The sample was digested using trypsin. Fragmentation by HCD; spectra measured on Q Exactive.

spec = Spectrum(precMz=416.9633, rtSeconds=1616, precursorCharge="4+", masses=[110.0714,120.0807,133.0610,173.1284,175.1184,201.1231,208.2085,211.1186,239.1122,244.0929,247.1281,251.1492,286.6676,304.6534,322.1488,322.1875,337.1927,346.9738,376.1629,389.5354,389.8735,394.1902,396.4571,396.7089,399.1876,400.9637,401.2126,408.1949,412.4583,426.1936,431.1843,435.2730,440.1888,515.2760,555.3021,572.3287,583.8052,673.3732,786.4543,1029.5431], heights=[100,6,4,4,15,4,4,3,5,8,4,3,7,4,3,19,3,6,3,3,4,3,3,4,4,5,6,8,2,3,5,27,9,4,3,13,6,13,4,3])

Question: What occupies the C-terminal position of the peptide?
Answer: Arginine, R.

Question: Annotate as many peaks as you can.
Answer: y1 (175.1184) | y2 (322.1875) | y3 (435.2730) | y4 (572.3287) | y4++ (286.6676) | y5 (673.3732) | y5++ (337.1927) | y6 (786.4543) | y8 (1029.5431) | y8++ (515.2760) | y9++ (583.8052) | y9+++ (389.5354) | b2 (239.1122) | b6++ (376.1629) | b7++ (440.1888) | y4-NH3 (555.3021) | b3-CH4SO (322.1488) | b7-H2O++ (431.1843) | a2 (211.1186) | p-CH4SO++++ (400.9637) | p-H2O++++ (412.4583) | int DQ (244.0929) | int IH (251.1492) | imm. H (110.0714) | imm. F (120.0807) | y9+++ iso1 (389.8735) | p-CH4SO++++ iso1 (401.2126)

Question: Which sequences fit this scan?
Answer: HTM[Oxidation]IHDQITHLFR (prob. 99%)

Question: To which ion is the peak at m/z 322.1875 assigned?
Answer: At m/z 322.1875 the ion is y2, which denotes the last 2 residues (FR), charge 1+.